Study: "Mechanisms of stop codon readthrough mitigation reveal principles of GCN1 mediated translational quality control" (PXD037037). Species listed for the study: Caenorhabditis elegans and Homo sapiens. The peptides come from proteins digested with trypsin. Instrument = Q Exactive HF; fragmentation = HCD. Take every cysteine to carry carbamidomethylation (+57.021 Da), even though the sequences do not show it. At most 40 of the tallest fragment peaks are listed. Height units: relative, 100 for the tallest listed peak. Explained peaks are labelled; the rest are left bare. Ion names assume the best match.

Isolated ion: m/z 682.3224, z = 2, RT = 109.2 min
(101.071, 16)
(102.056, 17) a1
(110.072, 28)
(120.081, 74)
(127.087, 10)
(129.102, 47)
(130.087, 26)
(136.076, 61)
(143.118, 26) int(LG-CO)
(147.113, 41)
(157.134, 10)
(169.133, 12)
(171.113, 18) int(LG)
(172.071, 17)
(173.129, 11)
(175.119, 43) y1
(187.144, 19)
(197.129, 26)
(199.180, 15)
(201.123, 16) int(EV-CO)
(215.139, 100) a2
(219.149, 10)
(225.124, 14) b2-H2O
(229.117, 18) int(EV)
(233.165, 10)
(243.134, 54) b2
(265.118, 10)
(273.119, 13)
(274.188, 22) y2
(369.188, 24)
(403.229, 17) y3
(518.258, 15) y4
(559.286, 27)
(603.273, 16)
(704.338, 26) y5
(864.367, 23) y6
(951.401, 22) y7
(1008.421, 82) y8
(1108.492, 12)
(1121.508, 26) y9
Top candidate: ELLGSCWDEVR (firm, 99%)
Modifications: only the fixed ones
Elemental formula: C58H90N16O20S
Monoisotopic mass: 1362.6238 Da
Share of listed intensity explained: 50%
Cleavages seen: 9 of 10
Protein: Proteasome activator complex subunit 4 (C14C10.5, Q17971)
Neutral mass: 1362.630 Da